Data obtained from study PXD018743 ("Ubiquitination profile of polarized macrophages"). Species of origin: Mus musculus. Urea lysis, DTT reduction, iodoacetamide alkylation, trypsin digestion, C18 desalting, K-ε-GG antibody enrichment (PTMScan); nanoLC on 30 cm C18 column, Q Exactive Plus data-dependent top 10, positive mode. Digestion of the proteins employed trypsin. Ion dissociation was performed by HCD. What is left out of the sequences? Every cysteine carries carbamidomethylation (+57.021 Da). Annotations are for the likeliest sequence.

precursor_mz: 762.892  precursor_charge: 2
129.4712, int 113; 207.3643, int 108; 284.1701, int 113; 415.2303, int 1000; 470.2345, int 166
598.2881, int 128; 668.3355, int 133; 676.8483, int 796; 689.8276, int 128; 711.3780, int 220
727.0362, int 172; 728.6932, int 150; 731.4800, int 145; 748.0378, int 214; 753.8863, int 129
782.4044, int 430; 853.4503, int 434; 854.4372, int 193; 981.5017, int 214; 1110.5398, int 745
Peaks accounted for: y_2 at 284.1701; y_4 at 470.2345; y_5 at 598.2881; y_6 at 711.3780; y_7 at 782.4044; y_8 at 853.4503; y_9 at 981.5017; y_10 at 1110.5398; y_11(2+) at 676.8483; b_3 at 415.2303; b_12(2+) at 689.8276; y_11-NH3(2+) at 668.3355; p-H2O(2+) at 753.8863
First choice: TAK[GG]EQAALQEGHK
Certainty: 0.99
Other candidates: none found
Modifications: a diglycine remnant of ubiquitin on K3; Explained intensity: 81%; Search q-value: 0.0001; Source protein: Large neutral amino acids transporter small subunit 4 (Slc43a2, Q8CGA3); Position in protein: 281-293; Neutral mass: 1523.769 Da; Order taken from the database: T1-A2, E10-G11